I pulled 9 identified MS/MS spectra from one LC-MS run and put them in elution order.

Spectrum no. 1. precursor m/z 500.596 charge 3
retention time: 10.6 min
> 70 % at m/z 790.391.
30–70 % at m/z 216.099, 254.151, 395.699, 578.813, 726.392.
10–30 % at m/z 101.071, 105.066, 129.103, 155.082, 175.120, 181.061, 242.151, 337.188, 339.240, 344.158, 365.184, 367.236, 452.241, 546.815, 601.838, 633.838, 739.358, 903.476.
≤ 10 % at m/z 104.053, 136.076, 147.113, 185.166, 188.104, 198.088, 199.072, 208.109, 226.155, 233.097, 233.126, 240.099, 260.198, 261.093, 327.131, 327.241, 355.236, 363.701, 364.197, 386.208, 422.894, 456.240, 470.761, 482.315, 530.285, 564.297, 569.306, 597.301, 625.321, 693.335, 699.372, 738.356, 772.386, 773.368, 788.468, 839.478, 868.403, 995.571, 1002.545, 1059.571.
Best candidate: SQQPGVLPENM[Oxidation]KR
Estimated confidence: 0.99
Calculated mass: 1498.7562 Da
Intensity explained: 70%
Cleavages seen: 9 of 12
Stretches of unproven order: S1-Q2, N10-K12
Labelled peaks:
m/z 175.120: y1
m/z 564.297: y4
m/z 693.335: y5
m/z 790.391: y6
m/z 395.699: y6 2+
m/z 903.476: y7
m/z 452.241: y7 2+
m/z 1002.545: y8
m/z 1059.571: y9
m/z 530.285: y9 2+
m/z 578.813: y10 2+
m/z 216.099: b2
m/z 344.158: b3
m/z 597.301: b6
m/z 726.392: y6-CH4SO
m/z 772.386: y6-H2O
m/z 773.368: y6-NH3
m/z 363.701: y6-CH4SO 2+
m/z 839.478: y7-CH4SO
m/z 995.571: y9-CH4SO
m/z 546.815: y10-CH4SO 2+
m/z 633.838: y11-H2O 2+
m/z 198.088: b2-H2O
m/z 199.072: b2-NH3
m/z 327.131: b3-NH3
m/z 188.104: a2
m/z 569.306: a6
m/z 155.082: internal-PG
m/z 254.151: internal-PGV
m/z 367.236: internal-PGVL
m/z 101.071: imm(Q)
m/z 104.053: imm(M)

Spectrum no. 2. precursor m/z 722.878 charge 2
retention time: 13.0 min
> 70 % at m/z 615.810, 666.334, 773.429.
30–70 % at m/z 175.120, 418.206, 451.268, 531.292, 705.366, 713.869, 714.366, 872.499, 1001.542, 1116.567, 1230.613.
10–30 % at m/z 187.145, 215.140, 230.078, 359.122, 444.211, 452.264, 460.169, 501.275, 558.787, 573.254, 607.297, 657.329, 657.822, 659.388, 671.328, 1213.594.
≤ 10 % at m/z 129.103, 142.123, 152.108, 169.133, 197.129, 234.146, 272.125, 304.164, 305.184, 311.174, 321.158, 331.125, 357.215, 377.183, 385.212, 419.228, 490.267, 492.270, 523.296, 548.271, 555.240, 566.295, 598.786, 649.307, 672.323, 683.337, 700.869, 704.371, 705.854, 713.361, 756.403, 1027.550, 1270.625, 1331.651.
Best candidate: LTNDEVNKLNER
Estimated confidence: 0.99
Calculated mass: 1443.7318 Da
Intensity explained: 79%
Cleavages seen: 11 of 11
Stretches of unproven order: none
Labelled peaks:
m/z 175.120: y1
m/z 304.164: y2
m/z 418.206: y3
m/z 531.292: y4
m/z 659.388: y5
m/z 773.429: y6
m/z 872.499: y7
m/z 1001.542: y8
m/z 501.275: y8 2+
m/z 1116.567: y9
m/z 558.787: y9 2+
m/z 1230.613: y10
m/z 615.810: y10 2+
m/z 1331.651: y11
m/z 666.334: y11 2+
m/z 215.140: b2
m/z 444.211: b4
m/z 573.254: b5
m/z 672.323: b6
m/z 1027.550: b9
m/z 1270.625: b11
m/z 756.403: y6-NH3
m/z 492.270: y8-H2O 2+
m/z 1213.594: y10-NH3
m/z 607.297: y10-NH3 2+
m/z 657.329: y11-H2O 2+
m/z 657.822: y11-NH3 2+
m/z 197.129: b2-H2O
m/z 311.174: b3-H2O
m/z 555.240: b5-H2O
m/z 187.145: a2
m/z 713.869: prec-H2O 2+
m/z 714.366: prec-NH3 2+
m/z 230.078: internal-ND
m/z 331.125: internal-TND
m/z 359.122: internal-NDE
m/z 460.169: internal-TNDE

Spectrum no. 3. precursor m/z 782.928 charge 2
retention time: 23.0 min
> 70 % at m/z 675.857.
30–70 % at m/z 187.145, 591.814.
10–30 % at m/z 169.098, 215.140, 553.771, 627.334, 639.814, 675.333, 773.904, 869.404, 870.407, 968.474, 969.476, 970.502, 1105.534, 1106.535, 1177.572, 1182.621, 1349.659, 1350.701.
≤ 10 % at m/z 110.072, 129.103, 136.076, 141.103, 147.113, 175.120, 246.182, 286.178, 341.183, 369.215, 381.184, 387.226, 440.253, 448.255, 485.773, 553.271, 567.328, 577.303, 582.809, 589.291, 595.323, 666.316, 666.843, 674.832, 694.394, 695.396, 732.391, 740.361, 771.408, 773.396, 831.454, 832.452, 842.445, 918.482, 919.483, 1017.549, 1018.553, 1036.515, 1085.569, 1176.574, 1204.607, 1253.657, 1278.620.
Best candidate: TIPAPDKAGAYSFVK
Estimated confidence: 0.99
Calculated mass: 1563.8297 Da
Intensity explained: 52%
Cleavages seen: 9 of 14
Stretches of unproven order: T1-I2, P5-D6, G9-Y11, S12-F13
Labelled peaks:
m/z 147.113: y1
m/z 246.182: y2
m/z 771.408: y7
m/z 842.445: y8
m/z 485.773: y9 2+
m/z 1182.621: y11
m/z 591.814: y11 2+
m/z 1253.657: y12
m/z 627.334: y12 2+
m/z 1350.701: y13
m/z 675.857: y13 2+
m/z 215.140: b2
m/z 1085.569: b11
m/z 129.103: y1-H2O
m/z 582.809: y11-H2O 2+
m/z 577.303: b6-H2O
m/z 187.145: a2
m/z 141.103: internal-PA-CO
m/z 169.098: internal-PA
m/z 341.183: internal-PDK
m/z 136.076: imm(Y)

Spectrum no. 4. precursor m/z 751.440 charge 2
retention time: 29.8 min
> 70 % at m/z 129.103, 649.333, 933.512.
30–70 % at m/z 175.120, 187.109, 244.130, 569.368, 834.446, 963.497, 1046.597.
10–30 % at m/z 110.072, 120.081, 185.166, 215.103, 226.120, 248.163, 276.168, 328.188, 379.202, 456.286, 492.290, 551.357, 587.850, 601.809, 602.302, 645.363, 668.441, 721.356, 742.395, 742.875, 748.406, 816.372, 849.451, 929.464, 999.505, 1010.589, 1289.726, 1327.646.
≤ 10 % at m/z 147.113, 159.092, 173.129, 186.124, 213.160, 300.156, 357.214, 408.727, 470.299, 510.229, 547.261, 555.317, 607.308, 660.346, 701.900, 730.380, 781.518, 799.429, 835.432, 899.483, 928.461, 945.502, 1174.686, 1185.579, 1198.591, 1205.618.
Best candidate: VLDKIVINDIMTK
Estimated confidence: 0.99
Calculated mass: 1500.8586 Da
Intensity explained: 46%
Cleavages seen: 12 of 12
Stretches of unproven order: none
Labelled peaks:
m/z 147.113: y1
m/z 248.163: y2
m/z 379.202: y3
m/z 492.290: y4
m/z 607.308: y5
m/z 721.356: y6
m/z 834.446: y7
m/z 933.512: y8
m/z 1046.597: y9
m/z 1174.686: y10
m/z 587.850: y10 2+
m/z 1289.726: y11
m/z 645.363: y11 2+
m/z 701.900: y12 2+
m/z 213.160: b2
m/z 328.188: b3
m/z 456.286: b4
m/z 569.368: b5
m/z 668.441: b6
m/z 781.518: b7
m/z 1010.589: b9
m/z 129.103: y1-H2O
m/z 551.357: b5-H2O
m/z 185.166: a2
m/z 357.214: internal-LDK
m/z 470.299: internal-LDKI

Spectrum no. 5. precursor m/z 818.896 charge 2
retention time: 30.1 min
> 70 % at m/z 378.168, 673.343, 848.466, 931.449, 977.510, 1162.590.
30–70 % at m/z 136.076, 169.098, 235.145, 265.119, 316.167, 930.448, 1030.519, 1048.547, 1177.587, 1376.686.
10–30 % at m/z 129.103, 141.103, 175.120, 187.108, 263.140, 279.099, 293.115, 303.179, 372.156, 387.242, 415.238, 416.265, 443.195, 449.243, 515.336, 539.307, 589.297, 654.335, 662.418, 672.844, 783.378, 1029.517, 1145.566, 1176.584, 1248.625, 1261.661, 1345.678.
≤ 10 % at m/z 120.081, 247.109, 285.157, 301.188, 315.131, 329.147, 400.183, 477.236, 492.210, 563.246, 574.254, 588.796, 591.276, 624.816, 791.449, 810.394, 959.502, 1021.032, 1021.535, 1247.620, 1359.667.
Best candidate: EYPAFVFEDHNIR
Estimated confidence: 0.99
Calculated mass: 1635.7682 Da
Intensity explained: 24%
Cleavages seen: 9 of 12
Stretches of unproven order: E1-Y2, H10-I12
Labelled peaks:
m/z 175.120: y1
m/z 539.307: y4
m/z 654.335: y5
m/z 783.378: y6
m/z 930.448: y7
m/z 1029.517: y8
m/z 1176.584: y9
m/z 588.796: y9 2+
m/z 1247.620: y10
m/z 672.844: y11 2+
m/z 293.115: b2
m/z 372.156: b3-H2O
m/z 443.195: b4-H2O
m/z 265.119: a2
m/z 316.167: internal-PAF
m/z 415.238: internal-PAFV
m/z 120.081: imm(F)
m/z 136.076: imm(Y)

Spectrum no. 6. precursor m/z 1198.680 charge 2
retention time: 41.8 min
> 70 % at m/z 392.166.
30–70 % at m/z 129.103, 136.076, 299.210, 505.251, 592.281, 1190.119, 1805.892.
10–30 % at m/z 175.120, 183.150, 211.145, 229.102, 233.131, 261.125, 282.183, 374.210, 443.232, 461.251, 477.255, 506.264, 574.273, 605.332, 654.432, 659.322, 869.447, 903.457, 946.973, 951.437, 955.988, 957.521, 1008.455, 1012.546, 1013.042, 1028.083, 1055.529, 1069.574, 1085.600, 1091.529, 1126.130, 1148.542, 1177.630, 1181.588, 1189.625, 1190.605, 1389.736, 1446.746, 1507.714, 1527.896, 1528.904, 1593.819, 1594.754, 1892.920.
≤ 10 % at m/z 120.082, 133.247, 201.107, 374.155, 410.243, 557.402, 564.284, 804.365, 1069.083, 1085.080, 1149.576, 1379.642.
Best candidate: VKDYVTYGEIDKDTLVALILK
Estimated confidence: 0.90
Calculated mass: 2395.3250 Da
Intensity explained: 23%
Cleavages seen: 8 of 20
Stretches of unproven order: V1-K2, D3-Y4, T6-Y7, G8-V16, L20-K21
Labelled peaks:
m/z 557.402: y5
m/z 1527.896: y14
m/z 1085.080: y19 2+
m/z 506.264: b4
m/z 605.332: b5
m/z 869.447: b7
m/z 955.988: b17 2+
m/z 1012.546: b18 2+
m/z 1069.083: b19 2+
m/z 129.103: y1-H2O
m/z 211.145: b2-NH3
m/z 946.973: b17-H2O 2+
m/z 136.076: imm(Y)
m/z 1013.042: b18 2+ M+1
m/z 1528.904: y14 M+1

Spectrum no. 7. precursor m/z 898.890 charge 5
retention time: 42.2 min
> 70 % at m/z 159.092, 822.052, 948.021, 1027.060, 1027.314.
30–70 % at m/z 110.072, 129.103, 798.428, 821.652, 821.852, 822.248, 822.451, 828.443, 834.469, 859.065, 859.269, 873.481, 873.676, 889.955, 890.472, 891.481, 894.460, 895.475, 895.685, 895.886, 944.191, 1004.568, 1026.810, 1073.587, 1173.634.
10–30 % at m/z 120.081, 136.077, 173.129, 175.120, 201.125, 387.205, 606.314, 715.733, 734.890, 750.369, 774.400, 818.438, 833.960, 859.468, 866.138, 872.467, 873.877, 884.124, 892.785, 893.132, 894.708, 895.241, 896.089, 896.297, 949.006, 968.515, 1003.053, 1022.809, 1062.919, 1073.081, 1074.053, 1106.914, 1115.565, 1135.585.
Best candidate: SLWPHKDLLDVDQLSKDELLHLLDTAAQFHEINRRPVK
Estimated confidence: 0.90
Calculated mass: 4489.3870 Da
Intensity explained: 48%
Cleavages seen: 11 of 37
Stretches of unproven order: S1-L2, P4-V11, D12-Q13, S15-K16, D17-L20, T25-K38
Labelled peaks:
m/z 833.960: y14 2+
m/z 891.481: y15 2+
m/z 948.021: y16 2+
m/z 1004.568: y17 2+
m/z 1073.081: y18 2+
m/z 715.733: y18 3+
m/z 872.467: y22 3+
m/z 944.191: y24 3+
m/z 1062.919: y27 3+
m/z 821.652: y35 5+
m/z 201.125: b2
m/z 387.205: b3
m/z 774.400: b13 2+
m/z 1173.634: b20 2+
m/z 828.443: b21 3+
m/z 866.138: b22 3+
m/z 129.103: y1-H2O
m/z 1073.587: b9-NH3
m/z 173.129: a2
m/z 895.475: prec-NH3 5+
m/z 110.072: imm(H)
m/z 120.081: imm(F)
m/z 159.092: imm(W)
m/z 821.852: y35 5+ M+1
m/z 822.052: y35 5+ M+2
m/z 822.248: y35 5+ M+3
m/z 834.469: y14 2+ M+1

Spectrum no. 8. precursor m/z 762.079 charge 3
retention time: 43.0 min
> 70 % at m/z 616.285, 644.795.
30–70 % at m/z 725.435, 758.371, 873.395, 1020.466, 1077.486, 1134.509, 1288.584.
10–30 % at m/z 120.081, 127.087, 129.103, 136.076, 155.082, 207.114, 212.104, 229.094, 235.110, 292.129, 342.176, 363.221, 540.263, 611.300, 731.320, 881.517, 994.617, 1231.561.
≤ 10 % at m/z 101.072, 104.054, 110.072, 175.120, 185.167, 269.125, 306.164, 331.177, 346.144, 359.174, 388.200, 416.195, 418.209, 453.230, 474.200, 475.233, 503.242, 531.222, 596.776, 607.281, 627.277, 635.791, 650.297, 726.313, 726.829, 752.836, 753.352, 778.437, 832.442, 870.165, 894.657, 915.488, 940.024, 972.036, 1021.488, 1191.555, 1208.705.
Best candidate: NNLLM[Oxidation]QFQADVLGVPVERPK
Estimated confidence: 0.90
Calculated mass: 2283.2045 Da
Intensity explained: 21%
Cleavages seen: 8 of 19
Stretches of unproven order: M5-A9, G13-V14, P15-K20
Labelled peaks:
m/z 725.435: y6
m/z 363.221: y6 2+
m/z 881.517: y8
m/z 994.617: y9
m/z 1208.705: y11
m/z 915.488: y16 2+
m/z 972.036: y17 2+
m/z 229.094: b2
m/z 342.176: b3
m/z 1191.555: b10
m/z 129.103: y1-H2O
m/z 101.072: imm(Q)
m/z 104.054: imm(M)
m/z 120.081: imm(F)
Apparently also in the isolation window: AYGPGGFDFASFMR, charge 2, m/z 761.85; its peaks: y1 175.120, b2 235.110, b3 292.129, y2 306.164, y3 453.230, y4 540.263, y5 611.300, b7 650.297, y6 758.371, y7 873.395, y8 1020.466, y9 1077.486, y10 1134.509, y11 1231.561, y12 1288.584

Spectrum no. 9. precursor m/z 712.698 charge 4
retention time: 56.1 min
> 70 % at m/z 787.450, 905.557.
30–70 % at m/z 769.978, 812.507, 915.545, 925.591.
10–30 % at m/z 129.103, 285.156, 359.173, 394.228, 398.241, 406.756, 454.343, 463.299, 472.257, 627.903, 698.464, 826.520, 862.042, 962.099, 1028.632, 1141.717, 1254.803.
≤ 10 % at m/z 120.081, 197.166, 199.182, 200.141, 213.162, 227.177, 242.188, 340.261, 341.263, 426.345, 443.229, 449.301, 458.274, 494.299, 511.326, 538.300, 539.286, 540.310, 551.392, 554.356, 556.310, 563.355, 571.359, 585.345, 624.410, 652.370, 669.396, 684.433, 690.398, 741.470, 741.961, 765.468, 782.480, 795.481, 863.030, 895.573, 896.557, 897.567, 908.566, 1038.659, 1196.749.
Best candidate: KIVLPFNLISAIGNIILIKPPITGRF
Estimated confidence: 0.99
Calculated mass: 2846.7514 Da
Intensity explained: 85%
Cleavages seen: 17 of 25
Stretches of unproven order: K1-I2, V3-L4, N14-I15, P21-F26
Labelled peaks:
m/z 690.398: y6
m/z 787.450: y7
m/z 394.228: y7 2+
m/z 915.545: y8
m/z 458.274: y8 2+
m/z 1028.632: y9
m/z 1141.717: y10
m/z 571.359: y10 2+
m/z 1254.803: y11
m/z 627.903: y11 2+
m/z 741.470: y13 2+
m/z 769.978: y14 2+
m/z 826.520: y15 2+
m/z 862.042: y16 2+
m/z 905.557: y17 2+
m/z 962.099: y18 2+
m/z 242.188: b2
m/z 454.343: b4
m/z 551.392: b5
m/z 698.464: b6
m/z 812.507: b7
m/z 406.756: b7 2+
m/z 925.591: b8
m/z 463.299: b8 2+
m/z 563.355: b10 2+
m/z 1196.749: b11
m/z 896.557: y17-H2O 2+
m/z 795.481: b7-NH3
m/z 398.241: b7-NH3 2+
m/z 908.566: b8-NH3
m/z 511.326: b9-NH3 2+
m/z 554.356: b10-H2O 2+
m/z 426.345: a4
m/z 199.182: internal-LI-CO
m/z 213.162: internal-IV
m/z 227.177: internal-LI
m/z 285.156: internal-IGN
m/z 340.261: internal-IIL
m/z 359.173: internal-PFN
m/z 472.257: internal-LPFN
m/z 585.345: internal-PFNLI
m/z 120.081: imm(F)

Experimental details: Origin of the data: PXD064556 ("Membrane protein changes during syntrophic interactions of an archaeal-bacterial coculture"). The study's record names Nitratidesulfovibrio vulgaris str. Hildenborough and Methanococcus maripaludis S2. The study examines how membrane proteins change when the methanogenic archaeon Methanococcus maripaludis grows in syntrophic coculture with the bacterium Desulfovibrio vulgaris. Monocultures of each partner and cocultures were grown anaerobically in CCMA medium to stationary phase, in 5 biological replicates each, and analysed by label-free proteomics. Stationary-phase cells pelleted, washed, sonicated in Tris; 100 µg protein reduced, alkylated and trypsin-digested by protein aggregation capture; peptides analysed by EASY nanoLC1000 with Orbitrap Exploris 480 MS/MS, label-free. The sample: material: whole cells; medium: CCMA medium, anaerobic, 37 °C; time: stationary phase. Enzyme: trypsin. The measurements used Orbitrap Exploris 480 as the mass spectrometer and HCD for fragmentation.